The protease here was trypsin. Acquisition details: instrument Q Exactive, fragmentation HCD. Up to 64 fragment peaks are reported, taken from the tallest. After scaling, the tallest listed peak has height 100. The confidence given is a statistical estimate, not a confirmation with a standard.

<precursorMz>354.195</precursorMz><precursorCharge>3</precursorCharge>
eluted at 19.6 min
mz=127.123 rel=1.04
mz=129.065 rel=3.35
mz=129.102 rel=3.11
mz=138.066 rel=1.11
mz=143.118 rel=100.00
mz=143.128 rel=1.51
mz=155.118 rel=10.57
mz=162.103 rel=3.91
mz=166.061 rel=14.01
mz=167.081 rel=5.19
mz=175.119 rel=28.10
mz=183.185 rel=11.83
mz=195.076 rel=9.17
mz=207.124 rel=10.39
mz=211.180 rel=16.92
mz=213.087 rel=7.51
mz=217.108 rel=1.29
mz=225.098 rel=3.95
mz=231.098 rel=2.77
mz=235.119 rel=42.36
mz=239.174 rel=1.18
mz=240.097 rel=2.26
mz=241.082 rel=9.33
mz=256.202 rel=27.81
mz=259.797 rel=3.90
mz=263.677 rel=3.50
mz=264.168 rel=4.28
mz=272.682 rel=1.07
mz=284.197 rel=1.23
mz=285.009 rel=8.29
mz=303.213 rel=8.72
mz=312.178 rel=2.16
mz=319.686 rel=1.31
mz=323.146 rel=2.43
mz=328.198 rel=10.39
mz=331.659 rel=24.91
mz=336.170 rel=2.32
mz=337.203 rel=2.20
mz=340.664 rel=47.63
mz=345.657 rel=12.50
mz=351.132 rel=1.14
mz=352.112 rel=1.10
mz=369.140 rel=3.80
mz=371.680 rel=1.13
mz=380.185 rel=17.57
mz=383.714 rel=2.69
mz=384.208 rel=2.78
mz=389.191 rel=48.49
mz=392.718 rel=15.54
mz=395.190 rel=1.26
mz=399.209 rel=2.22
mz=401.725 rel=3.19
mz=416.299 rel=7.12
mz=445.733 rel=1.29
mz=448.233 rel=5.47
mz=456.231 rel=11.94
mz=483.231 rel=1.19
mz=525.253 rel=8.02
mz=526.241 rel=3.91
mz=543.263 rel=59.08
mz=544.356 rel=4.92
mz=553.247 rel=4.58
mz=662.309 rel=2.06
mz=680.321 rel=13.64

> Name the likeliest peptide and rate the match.
(+57.02)-LIPHSGSHR - 0.85

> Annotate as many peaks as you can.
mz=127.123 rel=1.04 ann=?
mz=129.065 rel=3.35 ann=?
mz=129.102 rel=3.11 ann=?
mz=138.066 rel=1.11 ann=?
mz=143.118 rel=100.00 ann=a1
mz=143.128 rel=1.51 ann=?
mz=155.118 rel=10.57 ann=?
mz=162.103 rel=3.91 ann=?
mz=166.061 rel=14.01 ann=?
mz=167.081 rel=5.19 ann=?
mz=175.119 rel=28.10 ann=y1
mz=183.185 rel=11.83 ann=?
mz=195.076 rel=9.17 ann=?
mz=207.124 rel=10.39 ann=internal PH-CO
mz=211.180 rel=16.92 ann=?
mz=213.087 rel=7.51 ann=?
mz=217.108 rel=1.29 ann=?
mz=225.098 rel=3.95 ann=internal HS
mz=231.098 rel=2.77 ann=?
mz=235.119 rel=42.36 ann=internal PH
mz=239.174 rel=1.18 ann=?
mz=240.097 rel=2.26 ann=?
mz=241.082 rel=9.33 ann=?
mz=256.202 rel=27.81 ann=a2
mz=259.797 rel=3.90 ann=y7+++
mz=263.677 rel=3.50 ann=?
mz=264.168 rel=4.28 ann=?
mz=272.682 rel=1.07 ann=?
mz=284.197 rel=1.23 ann=b2
mz=285.009 rel=8.29 ann=?
mz=303.213 rel=8.72 ann=?
mz=312.178 rel=2.16 ann=y2
mz=319.686 rel=1.31 ann=?
mz=323.146 rel=2.43 ann=?
mz=328.198 rel=10.39 ann=?
mz=331.659 rel=24.91 ann=y6-H2O++
mz=336.170 rel=2.32 ann=?
mz=337.203 rel=2.20 ann=?
mz=340.664 rel=47.63 ann=y6++
mz=345.657 rel=12.50 ann=?
mz=351.132 rel=1.14 ann=?
mz=352.112 rel=1.10 ann=?
mz=369.140 rel=3.80 ann=?
mz=371.680 rel=1.13 ann=?
mz=380.185 rel=17.57 ann=y7-H2O++
mz=383.714 rel=2.69 ann=?
mz=384.208 rel=2.78 ann=?
mz=389.191 rel=48.49 ann=y7++
mz=392.718 rel=15.54 ann=?
mz=395.190 rel=1.26 ann=?
mz=399.209 rel=2.22 ann=y3
mz=401.725 rel=3.19 ann=?
mz=416.299 rel=7.12 ann=?
mz=445.733 rel=1.29 ann=y8++
mz=448.233 rel=5.47 ann=?
mz=456.231 rel=11.94 ann=y4
mz=483.231 rel=1.19 ann=?
mz=525.253 rel=8.02 ann=y5-H2O
mz=526.241 rel=3.91 ann=y5-NH3
mz=543.263 rel=59.08 ann=y5
mz=544.356 rel=4.92 ann=?
mz=553.247 rel=4.58 ann=?
mz=662.309 rel=2.06 ann=y6-H2O
mz=680.321 rel=13.64 ann=y6